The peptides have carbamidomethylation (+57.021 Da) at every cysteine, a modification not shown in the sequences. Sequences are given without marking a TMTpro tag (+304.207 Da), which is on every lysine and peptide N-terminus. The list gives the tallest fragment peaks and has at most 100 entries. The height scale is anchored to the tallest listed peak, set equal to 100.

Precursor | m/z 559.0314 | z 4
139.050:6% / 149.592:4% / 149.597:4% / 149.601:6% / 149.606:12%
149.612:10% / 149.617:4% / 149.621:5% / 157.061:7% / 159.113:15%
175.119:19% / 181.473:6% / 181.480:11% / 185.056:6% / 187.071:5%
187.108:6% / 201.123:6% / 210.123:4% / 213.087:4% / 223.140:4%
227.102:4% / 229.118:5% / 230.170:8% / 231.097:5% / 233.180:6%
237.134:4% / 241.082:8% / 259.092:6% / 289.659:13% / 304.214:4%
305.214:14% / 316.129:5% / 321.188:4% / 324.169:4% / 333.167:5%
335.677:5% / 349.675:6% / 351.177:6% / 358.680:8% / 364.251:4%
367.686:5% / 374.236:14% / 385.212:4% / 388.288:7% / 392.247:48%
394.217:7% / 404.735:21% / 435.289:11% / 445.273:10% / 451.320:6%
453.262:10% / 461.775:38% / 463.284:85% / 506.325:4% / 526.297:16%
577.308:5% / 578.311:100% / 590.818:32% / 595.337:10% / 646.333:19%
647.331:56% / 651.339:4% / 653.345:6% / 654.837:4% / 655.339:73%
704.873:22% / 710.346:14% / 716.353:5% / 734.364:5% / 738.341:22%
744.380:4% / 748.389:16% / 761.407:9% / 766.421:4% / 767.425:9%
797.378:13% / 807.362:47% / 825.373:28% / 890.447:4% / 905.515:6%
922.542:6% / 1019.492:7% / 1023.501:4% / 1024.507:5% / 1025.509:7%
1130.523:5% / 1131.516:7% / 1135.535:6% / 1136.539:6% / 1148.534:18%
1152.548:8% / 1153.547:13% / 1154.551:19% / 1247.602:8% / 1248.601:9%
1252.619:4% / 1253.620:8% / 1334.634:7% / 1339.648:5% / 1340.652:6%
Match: SADCSVEEEPW(+31.99)KR
Confidence in the match: 90%
Lower-ranked matches: none
Calculated mass: 2232.0978 Da; Precursor error: -0.6 ppm; Bonds covered: 11 of 12; Residues whose order the peaks leave open: P10-W11
Annotated peaks: b3 578.31 | b2 463.28 | y7++ 655.34 | b1 392.25 | b5-H2O 807.36 | y4++ 461.78 | y6++ 590.82 | b5 825.37 | b4 738.34 | y8++ 704.87 | y3-NH3++ 404.74 | y7-H2O++ 646.33 | y1 175.12 | y9++ 748.39 | y5++ 526.30 | SV-CO internal 159.11 | a4 710.35 | whole tag 305.21 | a5 797.38 | a2 435.29 | b2-H2O 445.27 | y4-NH3++ 453.26 | EE-H2O internal 241.08 | y6+++ 394.22 | y4 922.54 | y4-NH3 905.52 | VE-CO internal 201.12 | EE internal 259.09 | SV internal 187.11 | EE-CO internal 231.10 | VE internal 229.12 | PW(+31.99) internal 316.13 | AD internal 187.07 | EP internal 227.10 | a1 364.25 | y2++ 304.21

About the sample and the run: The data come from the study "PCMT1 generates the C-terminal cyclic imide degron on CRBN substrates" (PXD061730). Organisms in this study: Homo sapiens and Mus musculus. Sample details: run type: fraction series; material: hippocampus; tmt channels: wild type and Crbn knockout mice (4 each); fraction: 14. Protein digestion was performed with trypsin. Recorded with HCD fragmentation (instrument: Orbitrap Eclipse).